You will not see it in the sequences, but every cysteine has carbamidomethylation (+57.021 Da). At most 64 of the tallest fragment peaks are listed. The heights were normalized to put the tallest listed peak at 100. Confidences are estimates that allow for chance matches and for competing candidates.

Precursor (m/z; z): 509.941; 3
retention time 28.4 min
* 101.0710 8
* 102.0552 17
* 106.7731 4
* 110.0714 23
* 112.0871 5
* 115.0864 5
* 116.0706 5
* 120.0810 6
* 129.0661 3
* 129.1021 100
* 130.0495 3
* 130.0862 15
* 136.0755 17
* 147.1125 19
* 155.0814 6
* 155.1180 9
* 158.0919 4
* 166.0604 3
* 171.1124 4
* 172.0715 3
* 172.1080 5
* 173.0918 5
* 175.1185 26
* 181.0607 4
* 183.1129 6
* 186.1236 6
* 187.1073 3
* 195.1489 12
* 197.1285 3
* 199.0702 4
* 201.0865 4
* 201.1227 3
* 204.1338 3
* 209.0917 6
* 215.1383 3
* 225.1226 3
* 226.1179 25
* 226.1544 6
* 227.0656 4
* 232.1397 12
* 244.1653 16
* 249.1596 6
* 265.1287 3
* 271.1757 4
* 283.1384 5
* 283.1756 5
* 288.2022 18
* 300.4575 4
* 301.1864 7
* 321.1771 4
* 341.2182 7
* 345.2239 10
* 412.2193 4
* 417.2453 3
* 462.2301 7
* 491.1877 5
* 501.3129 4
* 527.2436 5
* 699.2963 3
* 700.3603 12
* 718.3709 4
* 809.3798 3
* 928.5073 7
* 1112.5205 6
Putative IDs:
- KAEDRPLTAEELR, probability 0.99
Mods: none
Calculated mass: 1526.8053 Da
Intensity explained: 20%
Backbone bonds with an ion: 6 of 12
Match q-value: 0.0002
Protein: Protein SPT2 homolog (Spty2d1, Q68FG3)
Position in protein: 190-202
Protein's organism: Mus musculus
Precursor neutral mass: 1526.801 Da
Explained peaks: 175.1185 -> y1, 288.2022 -> y2, 417.2453 -> y3, 718.3709 -> y6, 928.5073 -> y8, 700.3603 -> y12^2+, 158.0919 -> y1-NH3, 271.1757 -> y2-NH3, 183.1129 -> b2-NH3, 301.1864 -> a3, 102.0552 -> E immonium, 112.0871 -> R-NH3 immonium

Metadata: Sample species: Mus musculus. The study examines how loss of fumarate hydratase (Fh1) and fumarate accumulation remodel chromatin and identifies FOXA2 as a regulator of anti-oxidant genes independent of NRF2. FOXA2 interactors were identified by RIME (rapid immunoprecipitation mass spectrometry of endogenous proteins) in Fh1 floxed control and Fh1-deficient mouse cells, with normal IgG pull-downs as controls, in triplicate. Digestion enzyme: trypsin. Fragmentation was carried out by HCD, with Q Exactive HF as the instrument.